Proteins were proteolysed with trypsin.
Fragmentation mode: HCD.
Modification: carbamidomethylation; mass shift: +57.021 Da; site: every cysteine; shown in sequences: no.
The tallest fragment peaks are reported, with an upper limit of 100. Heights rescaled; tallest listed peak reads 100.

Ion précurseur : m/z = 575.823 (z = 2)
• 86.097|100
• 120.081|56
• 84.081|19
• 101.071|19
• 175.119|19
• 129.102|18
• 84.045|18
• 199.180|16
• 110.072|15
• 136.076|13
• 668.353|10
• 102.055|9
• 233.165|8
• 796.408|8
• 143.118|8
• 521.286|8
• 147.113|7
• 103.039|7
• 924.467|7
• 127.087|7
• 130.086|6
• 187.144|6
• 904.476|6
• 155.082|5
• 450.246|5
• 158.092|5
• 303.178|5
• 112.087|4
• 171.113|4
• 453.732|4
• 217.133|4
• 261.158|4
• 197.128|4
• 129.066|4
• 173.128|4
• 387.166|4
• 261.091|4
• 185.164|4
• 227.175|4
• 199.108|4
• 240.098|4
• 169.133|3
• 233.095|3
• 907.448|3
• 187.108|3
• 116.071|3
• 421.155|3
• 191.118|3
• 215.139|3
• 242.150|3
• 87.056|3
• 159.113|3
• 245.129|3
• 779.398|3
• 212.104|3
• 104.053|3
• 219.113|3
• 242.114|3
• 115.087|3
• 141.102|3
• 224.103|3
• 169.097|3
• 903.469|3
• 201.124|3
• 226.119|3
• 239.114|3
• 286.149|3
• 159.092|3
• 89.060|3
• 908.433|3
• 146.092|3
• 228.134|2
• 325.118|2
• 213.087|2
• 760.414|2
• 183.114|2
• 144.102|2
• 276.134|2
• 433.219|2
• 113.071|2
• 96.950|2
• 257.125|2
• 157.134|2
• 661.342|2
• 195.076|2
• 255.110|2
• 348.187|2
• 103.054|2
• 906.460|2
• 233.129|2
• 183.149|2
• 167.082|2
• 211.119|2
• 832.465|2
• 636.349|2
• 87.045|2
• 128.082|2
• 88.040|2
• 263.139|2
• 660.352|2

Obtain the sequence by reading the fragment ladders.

Taking the precursor at m/z 575.823 with its charge of 2+, we get a neutral mass of 1149.631 Da.

y series, reading in from the C-terminus, initial value water plus a proton (19.018):
y1 175.119: +156.101 = R
y? 303.178: +128.059 = a gap that could be Q, or A + G
y? 450.246: +147.068 = F
y? 521.286: +71.040 = A
y? 668.353: +147.067 = F
y? 796.408: +128.055 = Q
y? 924.467: +128.059 = Q
Last y ion to MH+: 226.17 = a gap consistent with L/I + L/I

These steps get as far as [gap 226.17]QQFAF[gap 128.059]R, leaving the gaps open.

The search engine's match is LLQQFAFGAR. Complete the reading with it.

The gap of 226.17 is LL, calculated 226.168.
The gap of 128.059 is GA, calculated 128.059.
Total: 1149.629 Da calculated, 1149.631 Da from the precursor.

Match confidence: 99%
Peaks accounted for:
* 86.097 = imm(L/I)
* 120.081 = imm(F)
* 101.071 = imm(Q)
* 175.119 = y1
* 84.045 = imm(Q-NH3)
* 199.180 = a2
* 668.353 = y6
* 796.408 = y7
* 521.286 = y5
* 924.467 = y8
* 450.246 = y4
* 158.092 = y1-NH3
* 303.178 = y3
* 112.087 = imm(R-NH3)
* 129.066 = int GA
* 227.175 = b2
* 907.448 = y8-NH3
* 191.118 = int FA-CO
* 242.150 = int LQ
* 219.113 = int FA
* 286.149 = y3-NH3
* 276.134 = int QF
* 433.219 = y4-NH3
* 257.125 = int QQ